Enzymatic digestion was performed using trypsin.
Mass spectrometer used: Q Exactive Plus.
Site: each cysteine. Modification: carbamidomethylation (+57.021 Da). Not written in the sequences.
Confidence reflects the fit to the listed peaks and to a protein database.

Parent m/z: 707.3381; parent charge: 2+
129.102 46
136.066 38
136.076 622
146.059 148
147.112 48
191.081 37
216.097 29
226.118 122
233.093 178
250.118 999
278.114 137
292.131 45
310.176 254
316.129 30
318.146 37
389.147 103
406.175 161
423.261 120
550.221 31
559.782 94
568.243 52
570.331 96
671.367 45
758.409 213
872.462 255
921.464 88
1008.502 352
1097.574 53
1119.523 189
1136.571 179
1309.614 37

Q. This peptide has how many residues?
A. Its length is 11 residues.

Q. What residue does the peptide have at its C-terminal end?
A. K, that is, lysine.

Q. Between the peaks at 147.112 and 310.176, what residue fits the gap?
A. The difference is 163.064, which corresponds to tyrosine (Y), residue mass 163.063.

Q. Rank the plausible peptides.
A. NYQSYSTFIYK
Estimated probability: 99%

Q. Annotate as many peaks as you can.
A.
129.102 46 y1-18
136.066 38 unassigned
136.076 622 immonium Y
146.059 148 unassigned
147.112 48 y1
191.081 37 unassigned
216.097 29 int. QS
226.118 122 unassigned
233.093 178 unassigned
250.118 999 a2
278.114 137 b2
292.131 45 int. YQ
310.176 254 y2
316.129 30 unassigned
318.146 37 unassigned
389.147 103 b3-17
406.175 161 b3
423.261 120 y3
550.221 31 unassigned
559.782 94 y9-18(2+)
568.243 52 unassigned
570.331 96 y4
671.367 45 y5
758.409 213 y6
872.462 255 unassigned
921.464 88 y7
1008.502 352 y8
1097.574 53 unassigned
1119.523 189 y9-17
1136.571 179 y9
1309.614 37 unassigned

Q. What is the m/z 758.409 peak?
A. m/z 758.409: y6, the last 6 residues (STFIYK), charge 1+.